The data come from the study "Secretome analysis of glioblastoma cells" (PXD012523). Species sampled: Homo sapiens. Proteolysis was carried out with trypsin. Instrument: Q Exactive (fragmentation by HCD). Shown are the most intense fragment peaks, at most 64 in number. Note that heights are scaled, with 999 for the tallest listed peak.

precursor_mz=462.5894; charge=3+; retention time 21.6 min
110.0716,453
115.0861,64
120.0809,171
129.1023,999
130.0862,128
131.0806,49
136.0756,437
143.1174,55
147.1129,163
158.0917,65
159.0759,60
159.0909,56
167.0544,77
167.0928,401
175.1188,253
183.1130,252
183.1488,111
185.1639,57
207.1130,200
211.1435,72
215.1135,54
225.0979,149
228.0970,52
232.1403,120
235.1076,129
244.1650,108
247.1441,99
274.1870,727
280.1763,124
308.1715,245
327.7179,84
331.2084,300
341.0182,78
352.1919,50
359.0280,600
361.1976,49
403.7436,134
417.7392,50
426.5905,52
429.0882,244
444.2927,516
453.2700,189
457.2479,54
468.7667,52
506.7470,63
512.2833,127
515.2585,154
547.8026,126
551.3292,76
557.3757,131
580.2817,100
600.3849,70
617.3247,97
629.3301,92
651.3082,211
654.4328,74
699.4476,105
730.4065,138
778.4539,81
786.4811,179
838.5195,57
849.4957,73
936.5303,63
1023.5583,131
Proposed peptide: KYASSANLH(+57.02)LPK, 90%
Formula: C62H100N18O18
Monoisotopic mass: 1384.7463 Da
Error: +0.1 ppm
Intensity explained: 32%
Bond coverage: 10 of 11
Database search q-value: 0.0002
From protein: Alpha-1-antiproteinase (SERPINA1, P34955)
Species: Bos taurus
Interpreted peaks: 110.0716 imm(H), 129.1023 y1-H2O, 130.0862 y1-NH3, 136.0756 imm(Y), 147.1129 y1, 244.1650 y2, 468.7667 y8^2, 506.7470 b9-NH3^2, 512.2833 y9^2, 515.2585 b9^2, 547.8026 y10^2, 551.3292 y4, 629.3301 y11^2, 778.4539 y6, 849.4957 y7, 936.5303 y8, 1023.5583 y9